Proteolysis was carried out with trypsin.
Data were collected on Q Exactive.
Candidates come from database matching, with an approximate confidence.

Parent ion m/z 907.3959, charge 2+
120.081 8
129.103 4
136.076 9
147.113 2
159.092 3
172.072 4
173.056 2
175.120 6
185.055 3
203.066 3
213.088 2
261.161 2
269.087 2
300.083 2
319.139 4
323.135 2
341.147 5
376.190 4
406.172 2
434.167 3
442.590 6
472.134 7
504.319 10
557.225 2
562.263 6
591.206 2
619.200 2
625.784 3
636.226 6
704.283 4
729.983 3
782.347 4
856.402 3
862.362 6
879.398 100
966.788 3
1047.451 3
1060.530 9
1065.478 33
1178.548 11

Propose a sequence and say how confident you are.
DSDGNFIWPGYGENSR [0.99]

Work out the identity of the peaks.
120.081 -> F immonium, 136.076 -> Y immonium, 159.092 -> W immonium, 172.072 -> internal GN, 173.056 -> internal DG, 175.120 -> y1, 185.055 -> b2-H2O, 203.066 -> b2, 261.161 -> internal FI, 300.083 -> b3-H2O, 319.139 -> internal GNF, 376.190 -> y3, 434.167 -> internal DGNF, 472.134 -> b5-NH3, 562.263 -> y5, 619.200 -> b6-NH3, 636.226 -> b6, 782.347 -> y7, 862.362 -> y8-NH3, 879.398 -> y8, 1047.451 -> y9-H2O, 1065.478 -> y9, 1178.548 -> y10